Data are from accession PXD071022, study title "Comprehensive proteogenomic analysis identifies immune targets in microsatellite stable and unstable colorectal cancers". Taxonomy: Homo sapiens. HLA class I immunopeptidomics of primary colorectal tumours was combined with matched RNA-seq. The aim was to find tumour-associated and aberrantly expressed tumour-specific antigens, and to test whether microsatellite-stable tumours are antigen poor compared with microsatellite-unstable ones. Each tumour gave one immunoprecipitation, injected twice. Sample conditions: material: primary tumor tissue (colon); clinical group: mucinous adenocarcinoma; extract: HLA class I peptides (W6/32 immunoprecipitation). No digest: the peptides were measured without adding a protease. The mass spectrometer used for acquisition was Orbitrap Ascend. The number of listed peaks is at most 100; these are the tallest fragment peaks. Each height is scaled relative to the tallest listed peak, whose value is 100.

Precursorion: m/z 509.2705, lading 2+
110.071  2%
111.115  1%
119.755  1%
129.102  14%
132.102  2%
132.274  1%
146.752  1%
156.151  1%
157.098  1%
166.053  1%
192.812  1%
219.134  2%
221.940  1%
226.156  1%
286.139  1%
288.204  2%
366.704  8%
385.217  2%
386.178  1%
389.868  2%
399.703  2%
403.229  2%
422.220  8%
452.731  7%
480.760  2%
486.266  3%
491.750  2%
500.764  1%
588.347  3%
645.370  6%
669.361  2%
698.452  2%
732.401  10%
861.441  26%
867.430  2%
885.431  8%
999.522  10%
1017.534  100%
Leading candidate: GVESGGKDRL [0.99]
Mods: none; Formula: C41H72N14O16; Share of listed intensity explained: 77%; Protein: FERM domain-containing protein 6 (FRMD6, Q96NE9); Protein positions: 437-446; Taxon: Homo sapiens; Precursor neutral mass: 1016.526 Da; Order taken from the database: G6-K7
Peak labels: 129.102 (a2) | 132.102 (y1) | 157.098 (b2) | 286.139 (b3) | 288.204 (y2) | 366.704 (y7++) | 385.217 (y3-H2O) | 403.229 (y3) | 422.220 (y8-H2O++) | 480.760 (y9++) | 588.347 (y5) | 645.370 (y6) | 732.401 (y7) | 861.441 (y8) | 1017.534 (precursor)